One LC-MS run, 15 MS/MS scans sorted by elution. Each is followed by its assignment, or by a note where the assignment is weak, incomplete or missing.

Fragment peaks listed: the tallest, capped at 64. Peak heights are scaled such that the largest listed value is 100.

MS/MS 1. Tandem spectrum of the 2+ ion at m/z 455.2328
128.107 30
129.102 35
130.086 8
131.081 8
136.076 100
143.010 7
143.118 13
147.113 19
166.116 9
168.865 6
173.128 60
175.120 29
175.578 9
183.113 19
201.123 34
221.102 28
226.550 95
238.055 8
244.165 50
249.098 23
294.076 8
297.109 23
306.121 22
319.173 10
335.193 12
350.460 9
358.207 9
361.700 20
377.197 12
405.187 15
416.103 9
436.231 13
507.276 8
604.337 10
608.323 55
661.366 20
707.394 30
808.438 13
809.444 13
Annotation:
y1-18: 129.102
y1-17: 130.086
y1: 147.113
a2: 221.102
y2: 244.165
b2: 249.098
b3: 306.121
y3: 358.207
b4: 405.187
y6: 661.366
Best candidate: [Gln->pyro-Glu]-QHGVFNPK
Confidence: 0.99
Modified residues: cyclisation to pyroglutamate on the N-terminus
Theoretical neutral mass: 908.4505 Da
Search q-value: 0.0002

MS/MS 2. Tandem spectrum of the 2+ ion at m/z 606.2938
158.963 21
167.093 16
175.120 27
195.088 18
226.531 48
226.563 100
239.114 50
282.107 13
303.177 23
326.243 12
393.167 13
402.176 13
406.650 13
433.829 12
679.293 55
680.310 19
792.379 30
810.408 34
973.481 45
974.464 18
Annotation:
y1: 175.120
b2: 239.114
y2: 303.177
b3: 402.176
y7: 810.408
y8: 973.481
Best candidate: THYSAYSVQR
Confidence: 0.90
Modified residues: none
Theoretical neutral mass: 1210.5731 Da
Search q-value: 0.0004

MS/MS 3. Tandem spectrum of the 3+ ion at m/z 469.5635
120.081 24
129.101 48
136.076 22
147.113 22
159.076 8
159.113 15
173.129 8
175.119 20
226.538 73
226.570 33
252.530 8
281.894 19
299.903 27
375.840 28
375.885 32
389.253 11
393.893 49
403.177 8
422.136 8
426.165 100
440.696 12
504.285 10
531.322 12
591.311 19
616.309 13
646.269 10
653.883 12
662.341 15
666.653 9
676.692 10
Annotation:
y1: 175.119
y3: 389.253
y4: 504.285
y5: 591.311
b6: 646.269
y6: 662.341
Best candidate: KGEDESVASDITR
Confidence: 0.90
Modified residues: none
Theoretical neutral mass: 1405.6685 Da
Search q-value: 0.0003

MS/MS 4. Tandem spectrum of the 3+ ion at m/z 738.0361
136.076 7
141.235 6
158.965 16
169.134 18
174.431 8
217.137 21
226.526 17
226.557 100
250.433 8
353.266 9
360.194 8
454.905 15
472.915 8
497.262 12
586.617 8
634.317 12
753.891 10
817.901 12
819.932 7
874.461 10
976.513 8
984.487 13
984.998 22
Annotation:
imm(Y): 136.076
a2: 217.137
y4: 360.194
y5: 497.262
y6: 634.317
y16^2+: 817.901
y17^2+: 874.461
y10: 976.513
y19^2+: 984.487
Best candidate: IMGYIESGKQEGATLHHGGAR
Confidence: 0.90
Modified residues: none
Theoretical neutral mass: 2211.0855 Da
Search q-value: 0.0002

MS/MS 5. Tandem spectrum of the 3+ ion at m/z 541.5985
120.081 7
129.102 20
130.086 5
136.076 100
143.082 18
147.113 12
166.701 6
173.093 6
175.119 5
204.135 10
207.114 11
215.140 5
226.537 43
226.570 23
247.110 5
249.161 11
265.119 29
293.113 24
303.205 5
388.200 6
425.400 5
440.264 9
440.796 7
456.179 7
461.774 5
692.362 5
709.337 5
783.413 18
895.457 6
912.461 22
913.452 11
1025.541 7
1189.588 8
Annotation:
y1-18: 129.102
y1-17: 130.086
imm(Y): 136.076
b2: 143.082
y1: 147.113
y2: 204.135
int(YE-28): 265.119
int(YE): 293.113
y3: 303.205
y4: 440.264
int(YEY): 456.179
y7: 783.413
y8: 912.461
y9: 1025.541
Best candidate: AAYEYLESQQHVGK
Confidence: 0.99
Modified residues: none
Theoretical neutral mass: 1621.7736 Da
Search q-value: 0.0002

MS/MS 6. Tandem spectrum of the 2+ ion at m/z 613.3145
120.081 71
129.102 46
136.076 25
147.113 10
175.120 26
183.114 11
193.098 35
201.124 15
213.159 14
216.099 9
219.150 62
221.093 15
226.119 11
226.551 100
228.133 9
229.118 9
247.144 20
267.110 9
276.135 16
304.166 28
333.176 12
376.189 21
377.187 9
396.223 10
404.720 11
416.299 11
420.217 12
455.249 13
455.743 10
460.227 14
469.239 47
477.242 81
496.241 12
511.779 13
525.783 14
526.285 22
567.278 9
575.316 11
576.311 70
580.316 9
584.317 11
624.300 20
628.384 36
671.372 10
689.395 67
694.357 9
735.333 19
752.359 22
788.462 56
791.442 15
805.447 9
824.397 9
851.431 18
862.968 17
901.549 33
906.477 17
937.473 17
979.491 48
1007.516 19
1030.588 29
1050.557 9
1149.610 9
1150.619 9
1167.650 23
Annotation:
imm(F): 120.081
y1-18: 129.102
imm(Y): 136.076
y1: 147.113
a2: 219.150
int(GAV): 228.133
b2: 247.144
int(FGA): 276.135
b3: 304.166
y3: 333.176
y4: 496.241
y5: 567.278
b6-18: 584.317
y6: 624.300
y7-17: 735.333
y7: 752.359
y8: 851.431
y10: 979.491
Best candidate: VFGAVQGAYADK
Confidence: 0.99
Modified residues: none
Theoretical neutral mass: 1224.6139 Da
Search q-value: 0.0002
Likely co-fragmented peptide: IDKSQVHEIVLVGGSTR (3+), giving y1 175.120, b2 229.118, y5 477.242, y6 576.311, b6 671.372, y7 689.395, y8 788.462, y9 901.549, b8 937.473, y10 1030.588, b9 1050.557, y11 1167.650

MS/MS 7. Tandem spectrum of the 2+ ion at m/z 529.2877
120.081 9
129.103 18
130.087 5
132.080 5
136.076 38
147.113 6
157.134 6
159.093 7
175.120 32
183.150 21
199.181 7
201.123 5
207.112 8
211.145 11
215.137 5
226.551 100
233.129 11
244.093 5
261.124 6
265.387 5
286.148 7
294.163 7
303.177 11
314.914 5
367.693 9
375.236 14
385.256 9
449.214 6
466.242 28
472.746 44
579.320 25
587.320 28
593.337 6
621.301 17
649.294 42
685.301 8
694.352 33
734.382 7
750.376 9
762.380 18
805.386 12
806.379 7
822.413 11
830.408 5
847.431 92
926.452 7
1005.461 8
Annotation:
imm(Y): 136.076
y1: 175.120
a2: 183.150
b2: 211.145
y5^2+: 294.163
y3: 375.236
y8^2+: 472.746
y5: 587.320
y6: 750.376
y7-17: 830.408
y7: 847.431
Best candidate: LPPYPDVTR
Confidence: 0.99
Modified residues: none
Theoretical neutral mass: 1056.5604 Da
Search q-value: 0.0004
Likely co-fragmented peptide: AYREEIQDLYQR (3+), giving y2 303.177, y3 466.242, b5 649.294, y5 694.352, b6 762.380, y6 822.413, b8 1005.461

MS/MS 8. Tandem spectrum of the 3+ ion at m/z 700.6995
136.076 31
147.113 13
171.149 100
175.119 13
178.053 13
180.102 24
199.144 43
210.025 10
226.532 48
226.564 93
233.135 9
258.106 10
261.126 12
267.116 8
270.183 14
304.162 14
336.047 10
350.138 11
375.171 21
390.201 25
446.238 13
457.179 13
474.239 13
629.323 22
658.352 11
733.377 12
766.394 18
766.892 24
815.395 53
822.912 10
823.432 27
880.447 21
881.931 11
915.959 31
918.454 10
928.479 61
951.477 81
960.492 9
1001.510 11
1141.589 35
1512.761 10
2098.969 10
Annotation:
y1: 147.113
a2: 171.149
b2: 199.144
b3: 270.183
y4: 390.201
y12^2+: 658.352
y7: 733.377
y14^2+: 766.394
y14^2+ iso1: 766.892
y15^2+: 822.912
y16^2+: 880.447
y17^2+: 915.959
y18^2+: 951.477
Best candidate: VVAADISEERPTVTLEGGEK
Confidence: 0.90
Modified residues: none
Theoretical neutral mass: 2099.0746 Da
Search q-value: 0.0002
Likely co-fragmented peptide: IM[Oxidation]NVIGEPIDER (2+), giving y1 175.119, b2 261.126, y2 304.162, b3 375.171, b4 474.239, y7 815.395, y8 928.479, y10 1141.589

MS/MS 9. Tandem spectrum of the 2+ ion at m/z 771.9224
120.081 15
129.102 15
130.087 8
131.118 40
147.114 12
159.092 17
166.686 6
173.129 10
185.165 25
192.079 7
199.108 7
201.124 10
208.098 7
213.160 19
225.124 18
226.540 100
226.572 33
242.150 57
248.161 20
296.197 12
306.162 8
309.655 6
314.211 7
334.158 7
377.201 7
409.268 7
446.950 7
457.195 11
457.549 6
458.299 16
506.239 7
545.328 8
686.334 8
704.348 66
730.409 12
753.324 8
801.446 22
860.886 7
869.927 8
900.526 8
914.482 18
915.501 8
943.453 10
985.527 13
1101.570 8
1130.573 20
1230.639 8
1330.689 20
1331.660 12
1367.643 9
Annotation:
y1-18: 129.102
y1-17: 130.087
y1: 147.114
a2: 185.165
b2: 213.160
b3-18: 296.197
b3: 314.211
y4: 458.299
y5: 545.328
y7: 730.409
y8: 801.446
y9: 900.526
y11: 1130.573
y13: 1330.689
Best candidate: IVTVDDVANASPTIK
Confidence: 0.99
Modified residues: none
Theoretical neutral mass: 1541.8301 Da
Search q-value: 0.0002
Likely co-fragmented peptide: LQWFASQNTHNAPIPTEETK (3+), giving b2 242.150, y2 248.161, y3 377.201, y6 704.348, y8 914.482, y9 985.527

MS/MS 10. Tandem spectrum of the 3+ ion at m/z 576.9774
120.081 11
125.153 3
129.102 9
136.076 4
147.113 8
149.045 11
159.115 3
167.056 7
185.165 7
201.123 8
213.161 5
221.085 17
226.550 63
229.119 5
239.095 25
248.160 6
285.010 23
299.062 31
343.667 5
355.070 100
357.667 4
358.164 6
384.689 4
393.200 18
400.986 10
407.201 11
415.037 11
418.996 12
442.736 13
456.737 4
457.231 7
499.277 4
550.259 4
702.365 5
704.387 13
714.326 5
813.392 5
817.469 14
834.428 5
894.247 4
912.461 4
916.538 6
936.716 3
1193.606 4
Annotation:
imm(F): 120.081
y1-18: 129.102
y1: 147.113
y2: 248.160
b6^2+: 357.667
b7^2+: 407.201
b8^2+: 456.737
y6: 704.387
b6: 714.326
b7: 813.392
y7: 817.469
b8: 912.461
y8: 916.538
Best candidate: HGDKFEVVIVEDITK
Confidence: 0.90
Modified residues: none
Theoretical neutral mass: 1727.9094 Da
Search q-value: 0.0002

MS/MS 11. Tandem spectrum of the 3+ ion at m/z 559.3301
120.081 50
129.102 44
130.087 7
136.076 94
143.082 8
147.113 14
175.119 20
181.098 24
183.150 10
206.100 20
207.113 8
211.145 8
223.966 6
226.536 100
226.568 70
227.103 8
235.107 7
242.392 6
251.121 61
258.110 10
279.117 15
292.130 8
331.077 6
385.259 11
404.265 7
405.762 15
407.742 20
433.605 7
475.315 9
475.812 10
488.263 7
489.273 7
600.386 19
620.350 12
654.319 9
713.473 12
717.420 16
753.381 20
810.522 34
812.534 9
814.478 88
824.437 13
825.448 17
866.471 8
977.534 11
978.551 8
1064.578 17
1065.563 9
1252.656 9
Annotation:
y1: 175.119
y3: 385.259
y7^2+: 405.762
y5: 600.386
b6: 654.319
y6: 713.473
b7: 753.381
y7: 810.522
b8: 866.471
Best candidate: [Gln->pyro-Glu]-QALKDDVLPLSKPLR
Confidence: 0.90
Modified residues: cyclisation to pyroglutamate on the N-terminus
Theoretical neutral mass: 1674.9669 Da
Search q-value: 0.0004
Likely co-fragmented peptide: MFFSTSYPAELTKR (3+), giving b2 279.117, y3 404.265, y7 814.478, y9 1064.578, y11 1252.656

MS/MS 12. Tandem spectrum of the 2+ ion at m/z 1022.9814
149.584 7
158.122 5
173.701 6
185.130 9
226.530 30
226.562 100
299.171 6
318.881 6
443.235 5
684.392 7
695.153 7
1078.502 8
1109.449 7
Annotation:
b2: 185.130
b3: 299.171
Best candidate: ALNADQLEM[Oxidation]WYLHGPDR
Confidence: 0.60

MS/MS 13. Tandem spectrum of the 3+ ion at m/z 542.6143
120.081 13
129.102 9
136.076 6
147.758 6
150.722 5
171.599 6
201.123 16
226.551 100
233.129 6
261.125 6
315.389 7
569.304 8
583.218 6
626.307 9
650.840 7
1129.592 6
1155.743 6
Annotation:
imm(Y): 136.076
a2: 201.123
b10^2+: 569.304
y5: 626.307
y11^2+: 650.840
Best candidate: DLPYLDAVIHEGQR
Confidence: 0.60

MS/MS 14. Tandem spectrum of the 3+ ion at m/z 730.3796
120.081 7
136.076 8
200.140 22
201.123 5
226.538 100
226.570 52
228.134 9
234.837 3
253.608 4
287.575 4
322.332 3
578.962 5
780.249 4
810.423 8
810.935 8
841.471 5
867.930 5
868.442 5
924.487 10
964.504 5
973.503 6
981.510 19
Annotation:
imm(F): 120.081
imm(Y): 136.076
a2: 200.140
b2: 228.134
y12^2+: 810.423
y6: 841.471
y13^2+: 867.930
y14^2+: 924.487
b15^2+: 964.504
y15^2+: 981.510
Best candidate: NINLDVQHWLDRFYLSR
Confidence: 0.90
Modified residues: none
Theoretical neutral mass: 2188.1178 Da
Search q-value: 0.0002

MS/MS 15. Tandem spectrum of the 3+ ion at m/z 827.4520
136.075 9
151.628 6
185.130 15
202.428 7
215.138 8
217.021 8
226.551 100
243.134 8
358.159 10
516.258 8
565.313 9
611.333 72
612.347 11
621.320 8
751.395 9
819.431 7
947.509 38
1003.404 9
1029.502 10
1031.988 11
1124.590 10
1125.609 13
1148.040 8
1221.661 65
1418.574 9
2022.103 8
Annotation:
a2: 215.138
b2: 243.134
b3: 358.159
y11^2+: 611.333
y11: 1221.661
Best candidate: IEDLTLGSFALVPPSETVSHLVR
Confidence: 0.60

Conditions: The sample derives from Fomitopsis pinicola. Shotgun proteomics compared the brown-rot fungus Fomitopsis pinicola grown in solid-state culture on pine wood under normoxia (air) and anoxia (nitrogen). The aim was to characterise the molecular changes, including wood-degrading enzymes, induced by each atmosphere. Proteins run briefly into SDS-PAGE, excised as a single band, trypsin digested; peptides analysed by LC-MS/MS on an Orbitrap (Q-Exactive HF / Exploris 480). Protease for the digest: trypsin. Instrument | Orbitrap Exploris 480.